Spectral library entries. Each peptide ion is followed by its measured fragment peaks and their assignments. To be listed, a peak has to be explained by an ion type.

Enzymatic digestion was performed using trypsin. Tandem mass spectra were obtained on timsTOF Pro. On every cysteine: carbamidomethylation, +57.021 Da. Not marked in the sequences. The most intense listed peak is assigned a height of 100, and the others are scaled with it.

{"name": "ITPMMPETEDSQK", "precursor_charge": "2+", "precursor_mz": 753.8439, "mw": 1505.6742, "peakList": [[201.1032,1,"int(PM-CO)"],[229.0985,3,"int(PM)"],[360.1382,6,"int(PMM)"],[443.2258,1,"b4"],[477.2303,1,"y4"],[572.2167,2,"int(PETED)"],[574.2712,3,"b5"],[687.2830,1,"int(PMMPET)"],[689.3101,1,"y6-H2O"],[697.2977,6,"y12++"],[707.3194,4,"y6"],[836.3575,3,"y7"],[915.3972,4,"y8-H2O"],[933.4110,55,"y8"],[1064.4520,22,"y9"],[1195.4911,4,"y10"],[1292.5437,100,"y11"]]}
ID confidence: 0.99

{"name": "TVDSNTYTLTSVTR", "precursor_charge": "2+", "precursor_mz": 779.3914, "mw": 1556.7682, "peakList": [[316.1462,10,"b3"],[403.1823,10,"b4"],[462.2648,36,"y4"],[563.3101,43,"y5"],[600.2601,8,"b6-H2O"],[601.2440,12,"b6-NH3"],[618.2682,18,"b6"],[670.3294,13,"y12-H2O++"],[670.8194,20,"y12-NH3++"],[671.3224,20,"y12-NH3++ iso1"],[676.3937,43,"y6"],[763.3221,11,"b7-H2O"],[777.4443,100,"y7"],[940.5049,81,"y8"],[1041.5543,61,"y9"],[1155.5975,20,"y10"],[1242.6304,19,"y11"],[1340.6295,9,"y12-NH3"],[1341.6320,10,"y12-NH3 iso1"],[1357.6580,95,"y12"]]}
ID confidence: 0.99